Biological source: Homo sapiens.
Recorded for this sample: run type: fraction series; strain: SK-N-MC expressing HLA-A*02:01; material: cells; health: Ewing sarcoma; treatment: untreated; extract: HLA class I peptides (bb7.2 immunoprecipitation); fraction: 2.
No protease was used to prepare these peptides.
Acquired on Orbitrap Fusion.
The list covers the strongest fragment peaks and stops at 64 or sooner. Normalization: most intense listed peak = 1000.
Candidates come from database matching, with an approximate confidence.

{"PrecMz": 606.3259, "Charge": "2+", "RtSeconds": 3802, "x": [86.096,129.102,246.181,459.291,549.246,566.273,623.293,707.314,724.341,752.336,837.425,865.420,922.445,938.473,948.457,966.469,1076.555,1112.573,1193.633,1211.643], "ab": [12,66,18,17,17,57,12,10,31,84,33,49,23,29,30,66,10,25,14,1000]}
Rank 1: RFFDGELTKV
Assignment confidence: 99%
Elemental formula: C56H86N14O16
Theoretical neutral mass: 1210.6346 Da
Protein: Glucosamine-6-phosphate deaminase 1 (GNPDA1, P46926)
Organism: Homo sapiens
Order taken from the database: R1-D4, K9-V10
What each peak is: y2+ at 246.181; b4+ at 566.273; b5+ at 623.293; b6+ at 752.336; b7+ at 865.420; b8+ at 966.469; b4-NH3+ at 549.246; b8-H2O+ at 948.457; b9-H2O+ at 1076.555; a6+ at 724.341; a7+ at 837.425; a8+ at 938.473; p+ at 1211.643; imm L/I at 86.096